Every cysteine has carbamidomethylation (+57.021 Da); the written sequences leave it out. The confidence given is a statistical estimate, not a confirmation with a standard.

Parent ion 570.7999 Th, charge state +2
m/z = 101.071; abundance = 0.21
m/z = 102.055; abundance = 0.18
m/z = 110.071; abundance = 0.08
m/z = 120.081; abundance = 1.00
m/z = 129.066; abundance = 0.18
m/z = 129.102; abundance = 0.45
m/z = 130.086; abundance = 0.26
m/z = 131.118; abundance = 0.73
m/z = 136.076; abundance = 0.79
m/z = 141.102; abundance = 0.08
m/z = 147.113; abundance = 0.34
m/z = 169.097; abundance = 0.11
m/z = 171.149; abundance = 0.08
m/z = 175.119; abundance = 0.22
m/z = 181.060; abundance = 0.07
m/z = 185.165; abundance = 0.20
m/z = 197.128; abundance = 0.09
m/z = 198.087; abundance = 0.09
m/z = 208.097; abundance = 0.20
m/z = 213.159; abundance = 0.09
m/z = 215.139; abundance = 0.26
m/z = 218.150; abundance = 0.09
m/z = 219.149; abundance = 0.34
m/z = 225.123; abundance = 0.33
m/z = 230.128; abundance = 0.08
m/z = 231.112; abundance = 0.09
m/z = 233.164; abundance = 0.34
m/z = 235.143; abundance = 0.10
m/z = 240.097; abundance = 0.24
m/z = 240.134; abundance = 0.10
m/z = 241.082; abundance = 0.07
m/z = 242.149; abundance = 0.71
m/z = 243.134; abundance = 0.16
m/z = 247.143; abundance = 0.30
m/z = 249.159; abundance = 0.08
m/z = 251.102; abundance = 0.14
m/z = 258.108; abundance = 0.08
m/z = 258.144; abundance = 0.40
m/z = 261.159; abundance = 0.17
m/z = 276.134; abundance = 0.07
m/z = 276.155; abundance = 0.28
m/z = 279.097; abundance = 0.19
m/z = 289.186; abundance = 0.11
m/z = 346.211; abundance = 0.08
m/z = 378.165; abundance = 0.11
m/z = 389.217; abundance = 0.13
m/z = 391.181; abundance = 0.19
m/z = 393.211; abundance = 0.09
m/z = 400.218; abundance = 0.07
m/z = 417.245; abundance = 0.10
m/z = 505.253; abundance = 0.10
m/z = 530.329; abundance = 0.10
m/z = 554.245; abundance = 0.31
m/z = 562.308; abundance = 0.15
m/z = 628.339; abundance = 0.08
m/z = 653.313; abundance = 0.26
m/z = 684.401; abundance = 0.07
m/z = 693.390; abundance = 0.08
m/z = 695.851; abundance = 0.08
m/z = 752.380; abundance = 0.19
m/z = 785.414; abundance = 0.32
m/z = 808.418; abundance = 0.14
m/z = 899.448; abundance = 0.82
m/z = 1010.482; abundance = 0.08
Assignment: LQFVVYDEK
Estimated confidence: 99%
Other possibilities: -
Mods: none | Molecular formula: C54H81N11O16 | Calculated mass: 1139.5863 Da | Source protein: Phosphomannomutase (Bm1_38705, A0A0H5SJM2) | Residues: 146-154
Assignments:
m/z = 101.071; abundance = 0.21; assignment = imm Q
m/z = 102.055; abundance = 0.18; assignment = imm E
m/z = 110.071; abundance = 0.08; assignment = none
m/z = 120.081; abundance = 1.00; assignment = imm F
m/z = 129.066; abundance = 0.18; assignment = none
m/z = 129.102; abundance = 0.45; assignment = y1-H2O+
m/z = 130.086; abundance = 0.26; assignment = y1-NH3+
m/z = 131.118; abundance = 0.73; assignment = none
m/z = 136.076; abundance = 0.79; assignment = imm Y
m/z = 141.102; abundance = 0.08; assignment = none
m/z = 147.113; abundance = 0.34; assignment = y1+
m/z = 169.097; abundance = 0.11; assignment = none
m/z = 171.149; abundance = 0.08; assignment = none
m/z = 175.119; abundance = 0.22; assignment = none
m/z = 181.060; abundance = 0.07; assignment = none
m/z = 185.165; abundance = 0.20; assignment = none
m/z = 197.128; abundance = 0.09; assignment = none
m/z = 198.087; abundance = 0.09; assignment = none
m/z = 208.097; abundance = 0.20; assignment = none
m/z = 213.159; abundance = 0.09; assignment = none
m/z = 215.139; abundance = 0.26; assignment = none
m/z = 218.150; abundance = 0.09; assignment = none
m/z = 219.149; abundance = 0.34; assignment = int(FV-CO)
m/z = 225.123; abundance = 0.33; assignment = b2-NH3+
m/z = 230.128; abundance = 0.08; assignment = none
m/z = 231.112; abundance = 0.09; assignment = none
m/z = 233.164; abundance = 0.34; assignment = none
m/z = 235.143; abundance = 0.10; assignment = none
m/z = 240.097; abundance = 0.24; assignment = none
m/z = 240.134; abundance = 0.10; assignment = none
m/z = 241.082; abundance = 0.07; assignment = none
m/z = 242.149; abundance = 0.71; assignment = b2+
m/z = 243.134; abundance = 0.16; assignment = none
m/z = 247.143; abundance = 0.30; assignment = int(FV)
m/z = 249.159; abundance = 0.08; assignment = none
m/z = 251.102; abundance = 0.14; assignment = int(YD-CO)
m/z = 258.108; abundance = 0.08; assignment = none
m/z = 258.144; abundance = 0.40; assignment = y2-H2O+
m/z = 261.159; abundance = 0.17; assignment = none
m/z = 276.134; abundance = 0.07; assignment = int(QF)
m/z = 276.155; abundance = 0.28; assignment = y2+
m/z = 279.097; abundance = 0.19; assignment = int(YD)
m/z = 289.186; abundance = 0.11; assignment = none
m/z = 346.211; abundance = 0.08; assignment = int(FVV)
m/z = 378.165; abundance = 0.11; assignment = int(VYD)
m/z = 389.217; abundance = 0.13; assignment = b3+
m/z = 391.181; abundance = 0.19; assignment = y3+
m/z = 393.211; abundance = 0.09; assignment = none
m/z = 400.218; abundance = 0.07; assignment = none
m/z = 417.245; abundance = 0.10; assignment = none
m/z = 505.253; abundance = 0.10; assignment = y8-H2O++
m/z = 530.329; abundance = 0.10; assignment = none
m/z = 554.245; abundance = 0.31; assignment = y4+
m/z = 562.308; abundance = 0.15; assignment = none
m/z = 628.339; abundance = 0.08; assignment = none
m/z = 653.313; abundance = 0.26; assignment = y5+
m/z = 684.401; abundance = 0.07; assignment = none
m/z = 693.390; abundance = 0.08; assignment = none
m/z = 695.851; abundance = 0.08; assignment = none
m/z = 752.380; abundance = 0.19; assignment = y6+
m/z = 785.414; abundance = 0.32; assignment = none
m/z = 808.418; abundance = 0.14; assignment = none
m/z = 899.448; abundance = 0.82; assignment = y7+
m/z = 1010.482; abundance = 0.08; assignment = y8-NH3+

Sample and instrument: Species of origin: Brugia malayi. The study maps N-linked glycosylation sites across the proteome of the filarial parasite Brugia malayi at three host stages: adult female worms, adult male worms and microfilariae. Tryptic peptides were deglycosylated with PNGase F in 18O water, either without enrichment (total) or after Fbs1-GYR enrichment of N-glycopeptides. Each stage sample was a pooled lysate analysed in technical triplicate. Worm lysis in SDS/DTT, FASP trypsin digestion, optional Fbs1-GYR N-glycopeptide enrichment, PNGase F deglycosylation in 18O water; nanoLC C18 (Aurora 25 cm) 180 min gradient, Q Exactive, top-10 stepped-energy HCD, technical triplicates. Sample details: material: microfilariae; time: microfilariae; treatment: PNGase F deglycosylation in 18O water; extract: total tryptic peptides (no enrichment). The digestion used trypsin. Acquired on Q Exactive with HCD.